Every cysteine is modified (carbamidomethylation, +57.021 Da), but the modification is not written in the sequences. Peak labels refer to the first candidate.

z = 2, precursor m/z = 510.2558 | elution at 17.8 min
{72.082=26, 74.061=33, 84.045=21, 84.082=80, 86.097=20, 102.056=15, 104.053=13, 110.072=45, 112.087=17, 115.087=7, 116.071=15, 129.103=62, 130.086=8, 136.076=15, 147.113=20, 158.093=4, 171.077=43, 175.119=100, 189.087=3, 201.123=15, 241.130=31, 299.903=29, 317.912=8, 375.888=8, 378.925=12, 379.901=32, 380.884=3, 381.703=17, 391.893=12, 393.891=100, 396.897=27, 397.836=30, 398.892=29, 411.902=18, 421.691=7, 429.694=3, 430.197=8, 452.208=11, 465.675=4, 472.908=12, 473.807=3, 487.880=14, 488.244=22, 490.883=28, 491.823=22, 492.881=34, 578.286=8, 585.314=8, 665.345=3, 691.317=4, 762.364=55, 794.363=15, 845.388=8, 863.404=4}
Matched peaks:
175.119,y1 +R
691.317,y5
762.364,y6 +A
585.314,b5
845.388,b7 +ME
158.093,y1-NH3
241.130,b2-NH3
74.061,a1
84.045,E-H2O immonium
102.056,E immonium
104.053,M immonium
112.087,R-NH3 immonium
Candidates, best first:
1. TRAQQMER [98%]
PTMs: none; Formula: C39H70N16O14S; Monoisotopic mass: 1018.4978 Da; Intensity explained: 26%; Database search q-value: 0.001; Precursor neutral mass: 1018.497 Da; Order not fixed by the main ion series: T1-R2, M6-E7

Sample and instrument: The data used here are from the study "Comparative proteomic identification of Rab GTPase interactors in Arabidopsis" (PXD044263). Biological source: Arabidopsis thaliana. Sample details: strain: Col-0; material: roots; treatment: naphthyl acetic acid; dose: 5 µM; time: 3 days after treatment (17 days growth); medium: 0.3x Murashige and Skoog, 1% sucrose, liquid; extract: anti-GFP co-immunoprecipitation of crosslinked microsomes. Digested with trypsin. Spectra from Q Exactive.